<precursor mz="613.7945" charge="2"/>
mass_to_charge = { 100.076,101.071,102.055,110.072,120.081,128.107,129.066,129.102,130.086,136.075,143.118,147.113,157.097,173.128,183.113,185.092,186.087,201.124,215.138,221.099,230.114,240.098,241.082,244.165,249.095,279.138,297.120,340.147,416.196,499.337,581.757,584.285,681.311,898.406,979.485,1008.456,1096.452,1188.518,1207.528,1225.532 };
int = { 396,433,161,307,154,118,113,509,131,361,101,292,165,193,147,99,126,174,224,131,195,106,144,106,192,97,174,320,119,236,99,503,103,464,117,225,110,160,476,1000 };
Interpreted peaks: 101.07 is Q immonium | 102.06 is E immonium | 110.07 is H immonium | 173.13 is a2 | 183.11 is b2-H2O | 201.12 is b2 | 215.14 is y2-CH4SO | 279.14 is y2 | 416.20 is y3 | 584.29 is y5 | 898.41 is y8 | 1008.46 is y9-H2O
Peptide call: VTQGQEPAHLM(+15.99), strong / VTQGQEPAH(+15.99)LM, very weak
Modified residues: oxidation on M11
Molecular formula: C51H83N15O18S
Theoretical neutral mass: 1225.5761 Da
Error: -1.4 ppm
Backbone bonds with an ion: 5 of 10
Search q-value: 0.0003
Species: Danio rerio
Peptide ends: one end was not made by the enzyme

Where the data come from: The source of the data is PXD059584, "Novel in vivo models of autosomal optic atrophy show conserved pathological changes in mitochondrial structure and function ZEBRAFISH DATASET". Species: Danio rerio. Sample details: material: larval heads. Enzymatic digestion was performed using trypsin. The measurements were made on Q Exactive. Note that fragments of known charge are reported as if singly charged.